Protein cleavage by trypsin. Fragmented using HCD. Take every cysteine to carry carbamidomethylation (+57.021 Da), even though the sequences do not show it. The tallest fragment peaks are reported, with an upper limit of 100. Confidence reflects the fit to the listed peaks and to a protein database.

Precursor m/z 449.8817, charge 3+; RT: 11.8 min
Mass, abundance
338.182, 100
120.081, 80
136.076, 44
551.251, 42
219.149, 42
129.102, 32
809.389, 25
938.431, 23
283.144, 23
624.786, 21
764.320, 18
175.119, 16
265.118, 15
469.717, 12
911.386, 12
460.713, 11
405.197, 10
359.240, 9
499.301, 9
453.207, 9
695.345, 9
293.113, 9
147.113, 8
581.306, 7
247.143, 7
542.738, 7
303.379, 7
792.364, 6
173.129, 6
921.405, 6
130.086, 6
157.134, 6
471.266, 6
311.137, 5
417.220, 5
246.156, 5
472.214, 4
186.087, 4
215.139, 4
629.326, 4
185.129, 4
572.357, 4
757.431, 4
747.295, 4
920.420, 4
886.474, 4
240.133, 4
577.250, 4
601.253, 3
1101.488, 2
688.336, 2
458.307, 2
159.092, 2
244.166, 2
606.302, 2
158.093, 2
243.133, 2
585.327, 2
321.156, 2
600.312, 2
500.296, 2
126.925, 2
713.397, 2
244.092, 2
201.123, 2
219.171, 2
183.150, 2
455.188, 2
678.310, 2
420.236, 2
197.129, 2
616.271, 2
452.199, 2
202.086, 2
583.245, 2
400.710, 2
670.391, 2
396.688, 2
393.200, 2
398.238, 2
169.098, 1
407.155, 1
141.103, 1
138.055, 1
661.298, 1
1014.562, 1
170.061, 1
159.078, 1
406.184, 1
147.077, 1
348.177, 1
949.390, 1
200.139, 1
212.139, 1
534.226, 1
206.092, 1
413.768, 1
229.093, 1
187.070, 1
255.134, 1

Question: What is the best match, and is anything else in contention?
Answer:
- VFYENNKDYR - high, 99%

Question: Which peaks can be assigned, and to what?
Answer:
mz,ion
120.081,immonium F
136.076,immonium Y
158.093,y1-NH3+
175.119,y1+
219.149,a2+
229.093,internal NN
244.092,internal EN
247.143,b2+
265.118,internal YE-CO
283.144,internal FY-CO
293.113,internal YE
311.137,internal FY
321.156,y2-NH3+
338.182,y2+
348.177,y5++
396.688,y6-NH3++
405.197,y6++
407.155,internal YEN
453.207,y3+
460.713,y7-H2O++
469.717,y7++
472.214,internal NNKD
542.738,y8-NH3++
551.251,y8++
581.306,y4+
616.271,y9-NH3++
624.786,y9++
695.345,y5+
792.364,y6-NH3+
809.389,y6+
920.420,y7-H2O+
921.405,y7-NH3+
938.431,y7+
1101.488,y8+